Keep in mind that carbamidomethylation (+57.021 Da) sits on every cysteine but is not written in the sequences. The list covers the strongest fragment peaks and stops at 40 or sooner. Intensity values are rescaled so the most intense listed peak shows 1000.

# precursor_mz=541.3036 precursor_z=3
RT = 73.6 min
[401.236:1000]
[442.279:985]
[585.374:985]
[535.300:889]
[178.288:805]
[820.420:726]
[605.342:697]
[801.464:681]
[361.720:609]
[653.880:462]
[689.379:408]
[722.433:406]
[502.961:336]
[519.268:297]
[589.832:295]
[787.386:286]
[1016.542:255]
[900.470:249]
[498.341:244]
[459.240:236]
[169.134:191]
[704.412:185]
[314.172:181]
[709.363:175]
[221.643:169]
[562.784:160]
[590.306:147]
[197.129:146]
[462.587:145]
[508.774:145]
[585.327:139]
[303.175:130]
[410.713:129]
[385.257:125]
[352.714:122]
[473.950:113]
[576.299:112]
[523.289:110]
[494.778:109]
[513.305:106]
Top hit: DSLKDEVLHSLLPR - high
Modified residues: none
Error: +3.4 ppm
Backbone bonds with an ion: 9 of 13
Species: Escherichia coli
Peak labels: 385.257: y3; 498.341: y4; 585.374: y5; 722.433: y6; 361.720: y6^2; 589.832: y10^2; 653.880: y11^2; 473.950: y12^3; 502.961: y13^3; 787.386: b7; 900.470: b8; 519.268: b9^2; 562.784: b10^2; 352.714: y6-H2O^2; 535.300: precursor-H2O^3
Probably mixed in: FPHPPLMPVYPVAR [z=3] - 442.279: y4; 576.299: b5; 605.342: y5; 689.379: b6; 704.412: y6; 801.464: y7; 820.420: b7; 1016.542: b9

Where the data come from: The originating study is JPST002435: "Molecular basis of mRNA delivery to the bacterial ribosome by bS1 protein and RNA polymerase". Sample source (organism): Escherichia coli. Experimental condition: fraction: peptide SEC fraction 9. Proteins were subjected to digestion with trypsin. Mass spectrometer Orbitrap Fusion Lumos, fragmentation HCD.